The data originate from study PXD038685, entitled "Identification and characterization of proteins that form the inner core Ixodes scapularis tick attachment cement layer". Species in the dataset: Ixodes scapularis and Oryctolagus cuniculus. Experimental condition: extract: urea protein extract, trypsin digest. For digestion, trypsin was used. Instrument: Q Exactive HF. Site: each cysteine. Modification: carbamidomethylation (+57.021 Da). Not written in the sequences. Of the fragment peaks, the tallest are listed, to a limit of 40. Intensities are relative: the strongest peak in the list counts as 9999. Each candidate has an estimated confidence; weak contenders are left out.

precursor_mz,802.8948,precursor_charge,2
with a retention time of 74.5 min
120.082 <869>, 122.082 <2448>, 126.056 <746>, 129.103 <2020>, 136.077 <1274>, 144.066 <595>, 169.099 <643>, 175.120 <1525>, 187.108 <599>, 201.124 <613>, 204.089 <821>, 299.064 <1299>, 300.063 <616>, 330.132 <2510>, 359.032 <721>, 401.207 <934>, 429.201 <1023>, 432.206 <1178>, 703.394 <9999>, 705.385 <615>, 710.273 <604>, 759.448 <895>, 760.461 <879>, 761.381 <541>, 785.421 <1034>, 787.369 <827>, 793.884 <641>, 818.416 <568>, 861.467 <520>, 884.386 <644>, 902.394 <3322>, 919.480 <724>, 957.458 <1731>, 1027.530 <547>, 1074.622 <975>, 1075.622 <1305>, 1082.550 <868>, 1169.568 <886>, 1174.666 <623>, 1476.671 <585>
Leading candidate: KGSYSYTDPNGIFR
ID confidence: good, 90%
Theoretical neutral mass: 1603.7631 Da; Mass error: +7.5 ppm; Protein match: Cuticle protein, putative (IscW_ISCW016310, B7P5Q5); Protein positions: 92-105; Taxon: Ixodes scapularis; Residues the ladder does not order: G2-Y4, S5-Y6, P9-F13
Interpreted peaks:
120.082,imm. F
136.077,imm. Y
169.099,b2-NH3
175.120,y1
401.207,y7-NH3^2+
703.394,y6
787.369,b7
793.884,precursor-H2O^2+
818.416,y7
884.386,b8-H2O
902.394,b8
919.480,y8
1169.568,y10
1476.671,y13